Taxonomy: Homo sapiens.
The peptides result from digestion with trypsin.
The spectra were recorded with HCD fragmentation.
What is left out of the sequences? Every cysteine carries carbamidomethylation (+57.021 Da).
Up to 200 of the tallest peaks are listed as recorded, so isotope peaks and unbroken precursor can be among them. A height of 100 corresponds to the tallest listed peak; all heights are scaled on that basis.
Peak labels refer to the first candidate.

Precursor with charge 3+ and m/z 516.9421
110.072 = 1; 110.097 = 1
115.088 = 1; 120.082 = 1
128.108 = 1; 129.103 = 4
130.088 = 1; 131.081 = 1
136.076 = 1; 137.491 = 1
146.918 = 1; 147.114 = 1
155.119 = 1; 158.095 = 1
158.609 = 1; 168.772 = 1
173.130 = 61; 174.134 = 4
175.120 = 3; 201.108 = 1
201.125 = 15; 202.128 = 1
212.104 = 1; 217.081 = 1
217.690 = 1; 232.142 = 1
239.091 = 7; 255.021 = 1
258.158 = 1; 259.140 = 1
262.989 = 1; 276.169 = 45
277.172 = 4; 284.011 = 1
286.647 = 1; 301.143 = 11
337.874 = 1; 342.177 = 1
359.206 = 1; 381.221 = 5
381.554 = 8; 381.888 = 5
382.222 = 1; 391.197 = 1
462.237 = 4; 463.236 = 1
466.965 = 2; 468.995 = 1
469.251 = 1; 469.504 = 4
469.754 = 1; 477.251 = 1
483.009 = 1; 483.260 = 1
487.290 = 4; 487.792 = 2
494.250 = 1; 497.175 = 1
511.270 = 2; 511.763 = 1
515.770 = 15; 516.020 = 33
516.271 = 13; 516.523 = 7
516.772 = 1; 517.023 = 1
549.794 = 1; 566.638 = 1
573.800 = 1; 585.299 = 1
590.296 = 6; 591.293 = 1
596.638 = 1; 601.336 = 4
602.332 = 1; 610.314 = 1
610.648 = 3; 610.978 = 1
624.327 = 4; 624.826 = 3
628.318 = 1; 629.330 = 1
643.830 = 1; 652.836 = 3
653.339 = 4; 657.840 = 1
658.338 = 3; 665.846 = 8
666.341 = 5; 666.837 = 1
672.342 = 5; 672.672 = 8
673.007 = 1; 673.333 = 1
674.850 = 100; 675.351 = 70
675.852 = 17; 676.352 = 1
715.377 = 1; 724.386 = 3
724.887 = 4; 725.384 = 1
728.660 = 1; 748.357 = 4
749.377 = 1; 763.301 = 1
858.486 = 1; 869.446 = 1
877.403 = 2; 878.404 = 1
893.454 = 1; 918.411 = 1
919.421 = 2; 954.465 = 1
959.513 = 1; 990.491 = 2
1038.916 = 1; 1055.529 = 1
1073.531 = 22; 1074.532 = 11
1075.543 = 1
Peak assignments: 674.85 y12++; 675.35 y12++ M+1; 173.13 a2; 276.17 y2; 675.85 y12++ M+2; 201.13 b2; 665.85 y12-H2O++; 590.30 y5; 174.13 a2 M+1; 277.17 y2 M+1; 748.36 y7; 462.24 y4; 724.89 y13++ M+1; 624.33 y11++; 724.39 y13++; 624.83 y11++ M+1; 175.12 y1; 511.27 prec-NH3+++; 990.49 y9; 877.40 y8; 676.35 y12++ M+3; 878.40 y8 M+1; 959.51 b9; 715.38 y13-H2O++; 359.21 int(TTR); 483.26 y13+++; 202.13 b2 M+1; 858.49 b8; 628.32 b12-H2O++; 391.20 y3; 725.38 y13++ M+2; 286.65 y5-H2O++; 573.80 y10++; 673.33 y6-H2O; 259.14 y2-NH3; 463.24 y4 M+1; 158.10 y1-NH3; 217.08 int(DT); 258.16 y2-H2O
Candidate peptides:
1. TVTTRIEGTQADTR (prob. 99%)
Monoisotopic mass: 1547.7903 Da | Intensity explained: 62% | Order not fixed by the main ion series: none